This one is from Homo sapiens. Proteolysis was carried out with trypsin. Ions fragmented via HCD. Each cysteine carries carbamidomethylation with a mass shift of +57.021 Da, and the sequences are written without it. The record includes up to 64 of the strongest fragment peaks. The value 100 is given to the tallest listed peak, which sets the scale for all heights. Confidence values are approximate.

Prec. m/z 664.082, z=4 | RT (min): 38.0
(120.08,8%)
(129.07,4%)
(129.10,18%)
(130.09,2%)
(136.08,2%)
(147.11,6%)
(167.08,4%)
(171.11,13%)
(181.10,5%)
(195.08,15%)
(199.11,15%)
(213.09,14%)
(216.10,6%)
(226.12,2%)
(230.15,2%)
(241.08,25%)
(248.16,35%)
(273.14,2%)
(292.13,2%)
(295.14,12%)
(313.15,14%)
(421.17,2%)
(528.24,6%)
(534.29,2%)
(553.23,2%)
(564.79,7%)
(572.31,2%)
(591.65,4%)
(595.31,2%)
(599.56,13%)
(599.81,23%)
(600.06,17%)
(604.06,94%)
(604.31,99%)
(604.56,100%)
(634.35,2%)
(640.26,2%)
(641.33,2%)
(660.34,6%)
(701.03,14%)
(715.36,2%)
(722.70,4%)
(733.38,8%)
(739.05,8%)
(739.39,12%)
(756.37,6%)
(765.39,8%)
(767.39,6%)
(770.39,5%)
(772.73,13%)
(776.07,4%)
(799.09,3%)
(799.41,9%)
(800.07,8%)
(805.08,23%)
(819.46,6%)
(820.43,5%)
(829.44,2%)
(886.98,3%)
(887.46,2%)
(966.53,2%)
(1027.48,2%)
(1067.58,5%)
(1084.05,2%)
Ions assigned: {"604.56": "y21^4+ iso2", "604.31": "y21^4+ iso1", "604.06": "y21^4+", "248.16": "y2", "241.08": "b2", "805.08": "y21^3+", "129.10": "y1-H2O", "313.15": "PTN internal", "701.03": "y18^3+", "213.09": "a2", "772.73": "y20^3+", "739.39": "y19^3+ iso1", "295.14": "PTN-H2O internal", "739.05": "y19^3+", "765.39": "y13^2+", "120.08": "Imm-F", "147.11": "y1", "528.24": "PTNSQ internal", "819.46": "y7", "1067.58": "y9", "591.65": "y15^3+", "640.26": "b6", "230.15": "y2-H2O", "829.44": "y14^2+", "634.35": "y5", "966.53": "y8", "534.29": "y9^2+", "421.17": "b4-H2O", "130.09": "y1-NH3", "553.23": "b5"}
Best candidate: (-17.03)-QEPTNSQIDKSDFITFGKKEETK
Probability: 99%
Modifications: cyclisation to pyroglutamate on the N-terminus; Share of listed intensity explained: 72%; Measured neutral mass: 2652.299 Da; Order not fixed by the main ion series: Q1-E2, Q7-I8, S11-I14, G17-K18, K19-E21